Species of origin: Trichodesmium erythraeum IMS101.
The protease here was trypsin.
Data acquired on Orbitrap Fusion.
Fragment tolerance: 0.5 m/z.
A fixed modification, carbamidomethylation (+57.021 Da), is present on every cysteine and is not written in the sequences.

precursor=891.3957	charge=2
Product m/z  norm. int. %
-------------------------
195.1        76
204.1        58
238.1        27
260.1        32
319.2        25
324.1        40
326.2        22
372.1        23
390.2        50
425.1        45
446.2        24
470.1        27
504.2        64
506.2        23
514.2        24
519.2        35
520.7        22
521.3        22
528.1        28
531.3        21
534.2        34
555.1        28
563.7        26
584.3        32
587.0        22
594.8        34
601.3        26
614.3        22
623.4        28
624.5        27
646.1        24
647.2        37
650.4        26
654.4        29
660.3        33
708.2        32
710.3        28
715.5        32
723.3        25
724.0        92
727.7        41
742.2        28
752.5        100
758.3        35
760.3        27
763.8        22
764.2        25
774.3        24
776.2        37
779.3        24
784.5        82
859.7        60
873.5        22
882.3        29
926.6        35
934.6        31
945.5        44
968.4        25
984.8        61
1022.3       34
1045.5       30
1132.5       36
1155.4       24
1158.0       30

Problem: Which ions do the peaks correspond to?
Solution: {"b2": 195.1, "y2": 204.1, "y3": 319.2, "b3-H2O": 324.1, "y4": 390.2, "b4-H2O": 425.1, "y9^2 or b8^2": 446.2, "y5": 519.2, "a6": 601.3, "y6-H2O": 614.3, "b7-H2O": 742.2, "b7": 760.3, "y8": 776.2, "y9-H2O or b8-H2O": 873.5, "precursor-H2O^2": 882.3, "y10": 1022.3, "b11-H2O": 1132.5}

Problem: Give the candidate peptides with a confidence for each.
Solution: HGFTSVMMDGSLEADGK
Match confidence: 99%